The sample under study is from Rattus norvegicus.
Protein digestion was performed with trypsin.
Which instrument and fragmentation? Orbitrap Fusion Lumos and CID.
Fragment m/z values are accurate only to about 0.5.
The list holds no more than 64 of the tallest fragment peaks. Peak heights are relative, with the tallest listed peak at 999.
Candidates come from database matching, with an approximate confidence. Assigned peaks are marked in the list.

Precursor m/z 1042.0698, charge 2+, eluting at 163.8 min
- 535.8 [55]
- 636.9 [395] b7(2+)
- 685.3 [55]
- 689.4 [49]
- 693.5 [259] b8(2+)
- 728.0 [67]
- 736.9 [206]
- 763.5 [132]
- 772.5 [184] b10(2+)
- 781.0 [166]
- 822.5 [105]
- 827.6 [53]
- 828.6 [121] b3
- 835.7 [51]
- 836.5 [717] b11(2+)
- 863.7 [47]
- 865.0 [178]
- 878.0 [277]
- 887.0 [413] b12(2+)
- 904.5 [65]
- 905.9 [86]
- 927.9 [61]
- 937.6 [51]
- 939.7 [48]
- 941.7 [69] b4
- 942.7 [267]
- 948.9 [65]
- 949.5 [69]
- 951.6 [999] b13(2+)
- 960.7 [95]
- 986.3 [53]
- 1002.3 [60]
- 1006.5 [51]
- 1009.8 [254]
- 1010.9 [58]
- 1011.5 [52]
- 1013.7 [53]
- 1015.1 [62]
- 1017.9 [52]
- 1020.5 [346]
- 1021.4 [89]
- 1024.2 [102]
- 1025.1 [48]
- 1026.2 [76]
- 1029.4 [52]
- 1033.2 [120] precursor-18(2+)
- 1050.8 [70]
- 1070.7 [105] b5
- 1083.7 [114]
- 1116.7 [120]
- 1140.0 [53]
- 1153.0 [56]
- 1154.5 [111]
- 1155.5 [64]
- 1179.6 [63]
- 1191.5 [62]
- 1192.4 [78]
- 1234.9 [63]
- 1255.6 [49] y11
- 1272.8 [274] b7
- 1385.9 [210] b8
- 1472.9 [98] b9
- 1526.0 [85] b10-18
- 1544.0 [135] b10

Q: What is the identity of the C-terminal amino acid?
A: Y = tyrosine.

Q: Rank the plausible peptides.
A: [+229.1629]-IQK[+229.1629]LESDISAQTEY, 99%

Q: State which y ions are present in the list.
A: y11.

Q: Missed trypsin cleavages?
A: 1, C-terminal to K3.